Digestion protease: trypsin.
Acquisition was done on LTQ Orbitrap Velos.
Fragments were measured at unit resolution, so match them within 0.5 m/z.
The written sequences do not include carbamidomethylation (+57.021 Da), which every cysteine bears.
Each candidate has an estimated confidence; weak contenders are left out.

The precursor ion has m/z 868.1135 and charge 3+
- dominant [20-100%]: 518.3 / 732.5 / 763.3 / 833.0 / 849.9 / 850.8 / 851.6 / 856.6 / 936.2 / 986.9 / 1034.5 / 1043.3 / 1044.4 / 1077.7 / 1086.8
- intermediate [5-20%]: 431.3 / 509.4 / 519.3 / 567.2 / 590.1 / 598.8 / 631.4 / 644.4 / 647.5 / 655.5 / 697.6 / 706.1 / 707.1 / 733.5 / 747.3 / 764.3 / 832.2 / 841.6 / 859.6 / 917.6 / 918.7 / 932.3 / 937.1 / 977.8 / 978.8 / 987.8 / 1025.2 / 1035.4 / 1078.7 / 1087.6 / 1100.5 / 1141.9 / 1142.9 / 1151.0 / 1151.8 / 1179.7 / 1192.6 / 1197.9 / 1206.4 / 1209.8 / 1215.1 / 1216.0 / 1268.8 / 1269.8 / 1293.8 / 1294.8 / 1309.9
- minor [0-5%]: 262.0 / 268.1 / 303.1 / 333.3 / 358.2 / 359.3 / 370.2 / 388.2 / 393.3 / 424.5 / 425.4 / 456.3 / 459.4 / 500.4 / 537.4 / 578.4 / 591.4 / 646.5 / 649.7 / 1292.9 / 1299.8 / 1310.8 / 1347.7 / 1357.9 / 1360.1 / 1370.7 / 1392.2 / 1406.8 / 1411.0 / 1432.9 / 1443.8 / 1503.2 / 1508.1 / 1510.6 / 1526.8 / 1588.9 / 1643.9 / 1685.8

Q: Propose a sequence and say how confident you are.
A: ARPGISASIITELTDCNATLSQQR, 0.99

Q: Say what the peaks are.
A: y2 at 303.1 | y3 at 431.3 | y4 at 518.3 | y5 at 631.4 | y6 at 732.5 | y8 at 917.6 | y8++ at 459.4 | y9 at 1077.7 | y10 at 1192.6 | y11 at 1293.8 | y11++ at 647.5 | y12 at 1406.8 | y16++ at 932.3 | b12++ at 598.8 | b13 at 1309.9 | b13++ at 655.5 | b14 at 1411.0 | b14++ at 706.1 | b15++ at 763.3 | b16 at 1685.8 | b18++ at 936.2 | b19++ at 986.9 | b20++ at 1043.3 | b21++ at 1086.8 | b22++ at 1151.0 | b23++ at 1215.1 | y4-H2O at 500.4 | b12-H2O++ at 590.1 | b13-H2O++ at 646.5 | b19-H2O++ at 977.8 | b22-H2O++ at 1141.9 | y4 iso1 at 519.3 | y6 iso1 at 733.5 | y9 iso1 at 1078.7 | y11 iso1 at 1294.8 | b13 iso1 at 1310.8

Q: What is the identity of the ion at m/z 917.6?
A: The peak at m/z 917.6 is assigned to y8, which represents the last 8 residues (NATLSQQR), charge 1+.

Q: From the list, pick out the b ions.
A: b12, b13, b14, b15, b16, b18, b19, b20, b21, b22 and b23.